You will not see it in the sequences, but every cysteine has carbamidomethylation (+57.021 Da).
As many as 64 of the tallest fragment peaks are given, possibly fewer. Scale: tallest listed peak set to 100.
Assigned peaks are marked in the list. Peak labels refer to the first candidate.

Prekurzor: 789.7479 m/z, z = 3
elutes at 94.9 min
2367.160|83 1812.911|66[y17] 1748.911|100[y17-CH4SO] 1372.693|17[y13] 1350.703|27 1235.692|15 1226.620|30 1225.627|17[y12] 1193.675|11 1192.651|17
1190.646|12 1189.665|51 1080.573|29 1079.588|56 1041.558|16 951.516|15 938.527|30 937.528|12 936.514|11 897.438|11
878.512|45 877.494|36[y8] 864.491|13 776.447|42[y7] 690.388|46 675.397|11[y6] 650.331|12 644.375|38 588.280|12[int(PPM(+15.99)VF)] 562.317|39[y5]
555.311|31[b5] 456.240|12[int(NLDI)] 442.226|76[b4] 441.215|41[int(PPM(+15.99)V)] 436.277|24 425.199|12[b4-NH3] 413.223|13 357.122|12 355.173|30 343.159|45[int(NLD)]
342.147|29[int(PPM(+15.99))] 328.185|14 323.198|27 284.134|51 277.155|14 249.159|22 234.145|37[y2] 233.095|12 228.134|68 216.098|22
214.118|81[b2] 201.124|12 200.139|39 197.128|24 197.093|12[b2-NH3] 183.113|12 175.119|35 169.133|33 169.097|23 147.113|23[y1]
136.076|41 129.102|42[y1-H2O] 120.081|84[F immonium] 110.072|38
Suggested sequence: VNLDIPPM(+15.99)VFGSGFTTITNISK
Conf.: 99%
PTMs: oxidation on M8 | Calculated monoisotopic mass: 2366.2192 Da | Precursor error: +1.1 ppm | Share of listed intensity explained: 43% | Source protein: Uncharacterized protein LOC552320 (552320, A0A7M7GY32) | Location: 234-255 | Organism: Apis mellifera | Order not shown by the fragments: V1-N2, L3-D4, P6-V9, G11-F14, T18-I20

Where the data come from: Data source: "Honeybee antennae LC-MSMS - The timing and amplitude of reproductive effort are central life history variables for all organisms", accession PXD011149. Sample source (organism): Apis mellifera. Digest: trypsin. The spectra were recorded on Q Exactive.